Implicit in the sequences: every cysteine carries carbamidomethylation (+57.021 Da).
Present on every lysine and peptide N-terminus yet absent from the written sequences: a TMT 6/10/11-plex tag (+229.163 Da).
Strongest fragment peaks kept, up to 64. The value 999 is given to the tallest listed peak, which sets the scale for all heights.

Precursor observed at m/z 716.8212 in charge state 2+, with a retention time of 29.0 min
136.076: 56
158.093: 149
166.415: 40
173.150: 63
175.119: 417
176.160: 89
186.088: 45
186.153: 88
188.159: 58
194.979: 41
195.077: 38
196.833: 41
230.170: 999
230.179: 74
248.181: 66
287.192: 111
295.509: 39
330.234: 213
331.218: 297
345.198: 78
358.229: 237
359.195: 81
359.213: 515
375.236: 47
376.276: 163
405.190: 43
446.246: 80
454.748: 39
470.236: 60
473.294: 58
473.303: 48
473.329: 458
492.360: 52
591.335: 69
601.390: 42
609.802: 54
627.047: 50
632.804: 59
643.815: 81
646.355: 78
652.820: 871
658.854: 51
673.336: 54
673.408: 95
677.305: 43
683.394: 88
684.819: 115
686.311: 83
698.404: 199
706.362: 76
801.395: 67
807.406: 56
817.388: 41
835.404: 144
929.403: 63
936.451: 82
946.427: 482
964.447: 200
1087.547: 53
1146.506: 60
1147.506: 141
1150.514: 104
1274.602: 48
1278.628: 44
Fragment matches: 136.076 [imm(Y)], 158.093 [y1-NH3], 175.119 [y1], 230.170 [whole tag], 331.218 [a1], 359.213 [b1], 405.190 [y3-CH4SO], 591.335 [a3], 684.819 [parent-CH4SO(2+)], 706.362 [b4], 807.406 [a5], 817.388 [b5-H2O], 835.404 [b5], 936.451 [a6], 964.447 [b6]
Possible identities: {"EPYSEEM(+15.99)M(+15.99)R": "near certain, 99%"}
Modified residues: oxidation on M7 and oxidation on M8
Molecular formula: C56[13C]4H94N13[15N]O22S2
Theoretical neutral mass: 1431.6213 Da
Bonds covered: 5 of 8
Source protein: Tight junction protein 1 (Tjp1, P39447)
Residues: 1006-1014
Neutral mass: 1431.628 Da
Order taken from the database: P2-S4

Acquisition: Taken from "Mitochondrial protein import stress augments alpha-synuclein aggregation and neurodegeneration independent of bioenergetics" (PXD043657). Organism: Mus musculus. Sample conditions: material: spinal cord, Triton X-100 insoluble fraction; extract: 0.5% Triton X-100 insoluble fraction. Protease used: trypsin. MS/MS acquired on Orbitrap Fusion Lumos.